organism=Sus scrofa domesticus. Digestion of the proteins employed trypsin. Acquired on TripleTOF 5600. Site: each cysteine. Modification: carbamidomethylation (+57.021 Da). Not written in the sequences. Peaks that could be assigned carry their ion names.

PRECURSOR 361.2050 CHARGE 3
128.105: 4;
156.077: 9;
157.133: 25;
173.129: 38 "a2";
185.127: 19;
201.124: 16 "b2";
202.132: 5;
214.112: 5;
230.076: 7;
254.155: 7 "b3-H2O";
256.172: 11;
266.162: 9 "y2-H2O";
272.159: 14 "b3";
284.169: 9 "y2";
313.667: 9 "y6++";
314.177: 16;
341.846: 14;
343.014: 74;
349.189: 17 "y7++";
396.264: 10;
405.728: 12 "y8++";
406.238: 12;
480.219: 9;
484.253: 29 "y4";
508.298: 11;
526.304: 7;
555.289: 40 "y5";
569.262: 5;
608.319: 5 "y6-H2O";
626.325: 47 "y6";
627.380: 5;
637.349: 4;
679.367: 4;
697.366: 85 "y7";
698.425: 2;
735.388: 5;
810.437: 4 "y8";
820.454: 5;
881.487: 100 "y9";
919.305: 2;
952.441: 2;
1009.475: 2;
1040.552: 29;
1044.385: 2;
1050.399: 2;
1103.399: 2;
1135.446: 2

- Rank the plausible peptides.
  SLALAAAAEHK
Confidence in the match: 99%

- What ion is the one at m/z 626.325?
  m/z 626.325 represents y6, namely the last 6 residues (AAAEHK), charge 1+.

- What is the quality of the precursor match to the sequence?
  Compared with the calculated m/z (361.2049), the error amounts to +0.4 ppm.

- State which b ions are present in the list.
  b2 and b3.

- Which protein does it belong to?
  Sperm equatorial segment protein 1 (SPESP1, A0A8D1HK53), residues 250 to 260 (not unique: other genes encoding it, 1).